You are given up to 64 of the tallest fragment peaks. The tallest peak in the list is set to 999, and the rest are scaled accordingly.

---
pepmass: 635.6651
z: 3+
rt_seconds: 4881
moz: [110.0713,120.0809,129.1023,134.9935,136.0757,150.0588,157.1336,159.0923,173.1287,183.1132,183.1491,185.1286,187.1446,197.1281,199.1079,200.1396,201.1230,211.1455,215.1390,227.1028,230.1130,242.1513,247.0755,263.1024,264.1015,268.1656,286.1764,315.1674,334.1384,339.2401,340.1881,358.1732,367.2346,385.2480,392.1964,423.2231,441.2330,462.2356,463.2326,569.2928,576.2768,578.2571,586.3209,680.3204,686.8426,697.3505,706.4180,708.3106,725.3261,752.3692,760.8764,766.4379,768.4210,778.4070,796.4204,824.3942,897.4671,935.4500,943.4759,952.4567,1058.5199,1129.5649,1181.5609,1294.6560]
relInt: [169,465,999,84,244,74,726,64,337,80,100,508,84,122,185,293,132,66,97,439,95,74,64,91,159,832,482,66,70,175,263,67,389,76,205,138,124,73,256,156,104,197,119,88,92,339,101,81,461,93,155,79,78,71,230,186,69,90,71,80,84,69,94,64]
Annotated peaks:
150.0588 y1
264.1015 y2
392.1964 y3
463.2326 y4
578.2571 y5
725.3261 y6
824.3942 y7
952.4567 y8
1181.5609 y10
1294.6560 y11
760.8764 y13++
185.1286 b2
286.1764 b3
385.2480 b4
247.0755 y2-NH3
708.3106 y6-NH3
752.3692 y13-NH3++
268.1656 b3-H2O
367.2346 b4-H2O
706.4180 b7-H2O
157.1336 a2
173.1287 int(TV-CO)
183.1132 int(TV-H2O)
187.1446 int(LT-CO)
197.1281 int(VP)
199.1079 int(PE-CO)
200.1396 int(AK)
201.1230 int(TV)
215.1390 int(LT)
227.1028 int(PE)
230.1130 int(TQ)
263.1024 int(FD)
315.1674 int(DAK)
334.1384 int(FDA)
340.1881 int(PEL)
358.1732 int(TQQ)
441.2330 int(PELT)
462.2356 int(FDAK)
569.2928 int(PELTQ)
697.3505 int(PELTQQ)
120.0809 Imm-F
Suggested sequence: ALTVPELTQQVFDAKNM
Assignment confidence: firm, 99%
Mods: none
Formula: C84H137N21O27S
Matched intensity: 73%
Cleavages seen: 13 of 16
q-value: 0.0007
Organism: Homo sapiens
Precursor neutral mass: 1903.973 Da

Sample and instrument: Organisms in this study: Escherichia coli and Homo sapiens. Sample conditions: strain: A549; material: cells. The peptides were analyzed without enzymatic digestion. Instrument and fragmentation method: Orbitrap Exploris 480, HCD.